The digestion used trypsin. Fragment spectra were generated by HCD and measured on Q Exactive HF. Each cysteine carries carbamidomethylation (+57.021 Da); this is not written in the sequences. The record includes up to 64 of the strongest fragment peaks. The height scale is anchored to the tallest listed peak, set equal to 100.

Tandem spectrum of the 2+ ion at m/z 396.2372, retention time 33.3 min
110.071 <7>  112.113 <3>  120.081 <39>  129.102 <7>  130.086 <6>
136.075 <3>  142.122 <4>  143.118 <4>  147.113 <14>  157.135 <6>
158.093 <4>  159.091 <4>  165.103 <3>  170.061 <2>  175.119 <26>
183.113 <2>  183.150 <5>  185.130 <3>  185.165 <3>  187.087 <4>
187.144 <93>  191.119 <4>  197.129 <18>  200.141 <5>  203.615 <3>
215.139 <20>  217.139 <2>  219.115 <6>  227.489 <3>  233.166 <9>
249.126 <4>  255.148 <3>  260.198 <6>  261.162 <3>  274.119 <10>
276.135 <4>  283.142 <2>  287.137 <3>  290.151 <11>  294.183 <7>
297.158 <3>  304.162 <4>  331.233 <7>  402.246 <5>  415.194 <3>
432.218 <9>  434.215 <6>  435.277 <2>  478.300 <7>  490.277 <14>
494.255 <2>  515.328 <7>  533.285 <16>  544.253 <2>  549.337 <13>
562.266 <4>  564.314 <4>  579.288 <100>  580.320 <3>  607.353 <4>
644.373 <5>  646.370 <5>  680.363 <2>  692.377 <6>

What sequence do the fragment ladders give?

Precursor neutral mass is 790.460 Da (m/z 396.2372, charge state 2+).

Here is the y series, read from the C-terminus and starting from water plus a proton (19.018):
y1 147.113: +128.095 = K
y2 260.198: +113.085 = L/I
y3 331.233: +71.035 = A
y4 478.300: +147.067 = F
y5 549.337: +71.037 = A
From the last y ion up to MH+: 242.13 = a gap that may be E + L/I, or K + N (this step gives no order)

Putting the steps together: (242.13 Da)AFALK. This is not a full sequence. I and L are not distinguished.

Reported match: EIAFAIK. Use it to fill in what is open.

EI weighs 242.127, for the gap of 242.13.
The whole peptide comes to 790.459 Da, against 790.460 measured.

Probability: 99%
Interpreted peaks: {"147.11": "y1+", "260.20": "y2+", "331.23": "y3+", "478.30": "y4+", "549.34": "y5+", "129.10": "y1-H2O+", "130.09": "y1-NH3+", "215.14": "a2+", "120.08": "imm(F)"}